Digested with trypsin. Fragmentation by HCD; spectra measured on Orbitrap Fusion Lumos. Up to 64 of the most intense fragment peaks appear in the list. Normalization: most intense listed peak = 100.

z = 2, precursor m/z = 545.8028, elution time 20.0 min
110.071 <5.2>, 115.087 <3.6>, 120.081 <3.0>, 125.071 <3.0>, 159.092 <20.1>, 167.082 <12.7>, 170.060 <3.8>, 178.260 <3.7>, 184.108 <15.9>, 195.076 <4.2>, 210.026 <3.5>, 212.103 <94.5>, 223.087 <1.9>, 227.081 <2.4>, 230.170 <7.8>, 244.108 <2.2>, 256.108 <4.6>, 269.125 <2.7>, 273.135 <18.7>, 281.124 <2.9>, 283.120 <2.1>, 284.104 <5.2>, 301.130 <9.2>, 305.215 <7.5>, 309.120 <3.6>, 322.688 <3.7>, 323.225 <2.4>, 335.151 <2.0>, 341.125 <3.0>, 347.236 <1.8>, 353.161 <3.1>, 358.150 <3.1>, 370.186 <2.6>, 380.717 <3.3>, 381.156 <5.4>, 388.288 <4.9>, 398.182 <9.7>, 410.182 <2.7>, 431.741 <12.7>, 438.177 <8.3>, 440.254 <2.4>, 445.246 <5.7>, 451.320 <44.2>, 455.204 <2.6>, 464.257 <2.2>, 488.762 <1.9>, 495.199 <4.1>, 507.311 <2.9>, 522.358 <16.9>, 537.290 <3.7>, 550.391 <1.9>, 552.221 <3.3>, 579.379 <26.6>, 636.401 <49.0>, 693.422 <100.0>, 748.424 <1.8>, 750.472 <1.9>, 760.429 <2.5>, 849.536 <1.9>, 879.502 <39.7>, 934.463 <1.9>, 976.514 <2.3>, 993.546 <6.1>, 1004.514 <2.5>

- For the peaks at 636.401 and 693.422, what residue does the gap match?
  The residue matching the gap of 57.021 is glycine (G), residue mass 57.021.

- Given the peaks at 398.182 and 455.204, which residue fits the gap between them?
  The distance between the peaks is 57.022, which fits the residue mass of glycine (G), 57.021.

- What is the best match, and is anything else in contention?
  PNWGGGAK[TMTpro] (firm)

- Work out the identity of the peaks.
  y1 451.320 | y2 522.358 | y3 579.379 | y4 636.401 | y5 693.422 | y6 879.502 | y6^2+ 440.254 | y7 993.546 | b2 212.103 | b3 398.182 | b4 455.204 | y6-NH3^2+ 431.741 | y7-NH3 976.514 | y7-NH3^2+ 488.762 | b2-NH3 195.076 | b3-NH3 381.156 | b4-NH3 438.177 | b5-NH3 495.199 | b6-NH3 552.221 | a2 184.108 | a3 370.186 | precursor-NH3^2+ 537.290 | internal WG 244.108 | internal NW-CO 273.135 | internal NW 301.130 | internal NWG 358.150 | immonium W 159.092 | tag ion 305.215

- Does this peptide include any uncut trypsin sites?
  No missed sites.